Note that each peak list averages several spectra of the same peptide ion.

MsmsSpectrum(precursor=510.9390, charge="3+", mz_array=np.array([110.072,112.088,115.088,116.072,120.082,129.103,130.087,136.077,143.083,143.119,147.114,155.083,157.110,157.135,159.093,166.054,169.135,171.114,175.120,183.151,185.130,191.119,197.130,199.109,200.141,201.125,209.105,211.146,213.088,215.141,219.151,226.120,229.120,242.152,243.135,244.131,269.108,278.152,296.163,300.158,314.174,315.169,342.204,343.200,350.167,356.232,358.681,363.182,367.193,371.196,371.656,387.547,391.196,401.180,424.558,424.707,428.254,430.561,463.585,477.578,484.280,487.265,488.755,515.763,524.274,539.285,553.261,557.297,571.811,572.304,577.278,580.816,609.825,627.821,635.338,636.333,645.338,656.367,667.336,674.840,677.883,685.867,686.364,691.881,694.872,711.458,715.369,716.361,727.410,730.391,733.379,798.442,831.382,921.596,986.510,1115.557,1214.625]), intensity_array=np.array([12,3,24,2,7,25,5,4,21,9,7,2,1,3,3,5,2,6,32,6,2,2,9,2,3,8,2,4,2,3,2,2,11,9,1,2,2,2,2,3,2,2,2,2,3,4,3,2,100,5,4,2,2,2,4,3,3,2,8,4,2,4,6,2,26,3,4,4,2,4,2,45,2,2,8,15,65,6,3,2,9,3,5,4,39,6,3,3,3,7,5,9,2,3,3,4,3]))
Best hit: AAVELAKDWRTDR (99%)
Elemental formula: C66H107N21O21
Explained intensity: 72%
Bonds covered: 10 of 12
From protein: ATP-dependent protease subunit HslV (hslV, P0A7B8)
Species: Escherichia coli
Order not shown by the fragments: W9-R10, T11-D12
Identified fragments:
m/z 112.088: imm. R-NH3
m/z 115.088: a2
m/z 143.083: b2
m/z 143.119: int. AV-CO
m/z 157.110: y1-H2O
m/z 157.135: int. LA-CO
m/z 159.093: imm. W
m/z 171.114: int. AV
m/z 175.120: y1
m/z 185.130: int. LA
m/z 200.141: int. AK
m/z 201.125: int. VE-CO
m/z 215.141: int. EL-CO
m/z 229.120: int. VE
m/z 242.152: b3
m/z 243.135: int. EL
m/z 244.131: int. KD
m/z 296.163: int. ELA-H2O
m/z 300.158: int. AVE
m/z 314.174: int. ELA
m/z 315.169: int. AKD
m/z 342.204: int. VEL
m/z 343.200: a4
m/z 358.681: y5-NH3 2+
m/z 367.193: y5 2+
m/z 371.196: b4
m/z 391.196: y3
m/z 424.707: y6 2+
m/z 428.254: int. LAKD
m/z 430.561: y10 3+
m/z 463.585: y11 3+
m/z 484.280: b5
m/z 487.265: y12 3+
m/z 488.755: y7 2+
m/z 515.763: y8-NH3 2+
m/z 524.274: y8 2+
m/z 571.811: y9-H2O 2+
m/z 572.304: y9-NH3 2+
m/z 580.816: y9 2+
m/z 636.333: y10-H2O 2+
m/z 645.338: y10 2+
m/z 685.867: y11-H2O 2+
m/z 686.364: y11-NH3 2+
m/z 694.872: y11 2+
m/z 715.369: y5-H2O
m/z 716.361: y5-H2O iso1
m/z 730.391: y12 2+
m/z 733.379: y5
m/z 798.442: b8
m/z 831.382: y6-NH3

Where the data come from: Species of origin: Escherichia coli. Fragmentation used: HCD.